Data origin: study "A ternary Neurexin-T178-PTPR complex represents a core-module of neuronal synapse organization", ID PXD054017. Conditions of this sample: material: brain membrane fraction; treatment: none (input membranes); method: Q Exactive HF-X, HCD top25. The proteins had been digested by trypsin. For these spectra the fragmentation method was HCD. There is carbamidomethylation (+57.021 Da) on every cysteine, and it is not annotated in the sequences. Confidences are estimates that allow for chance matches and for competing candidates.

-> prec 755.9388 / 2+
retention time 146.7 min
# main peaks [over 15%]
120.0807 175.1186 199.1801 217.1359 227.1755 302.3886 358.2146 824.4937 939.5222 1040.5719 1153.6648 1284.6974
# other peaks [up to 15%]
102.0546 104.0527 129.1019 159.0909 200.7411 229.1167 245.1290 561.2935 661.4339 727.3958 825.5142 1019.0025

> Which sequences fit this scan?
LIMITDYLLLFR (confidence 99%)

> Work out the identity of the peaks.
| m/z | ion |
|---|---|
| 104.0527 | immonium M |
| 120.0807 | immonium F |
| 175.1186 | y1 |
| 199.1801 | a2 |
| 217.1359 | internal-IM-CO |
| 227.1755 | b2 |
| 245.1290 | internal-IM |
| 358.2146 | b3 |
| 661.4339 | y5 |
| 824.4937 | y6 |
| 939.5222 | y7 |
| 1040.5719 | y8 |
| 1153.6648 | y9 |
| 1284.6974 | y10 |

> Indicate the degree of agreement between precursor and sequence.
Since the calculated m/z is 755.9387, the error works out to +0.1 ppm.

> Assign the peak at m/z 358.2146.
The ion observed at m/z 358.2146 is b3. It represents the first 3 residues (LIM), charge 1+.

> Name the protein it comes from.
Insulin receptor (Insr, P15208, Mus musculus), residues 81 to 92 (shared; other genes: 1).

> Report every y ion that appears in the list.
y1, y5, y6, y7, y8, y9 and y10.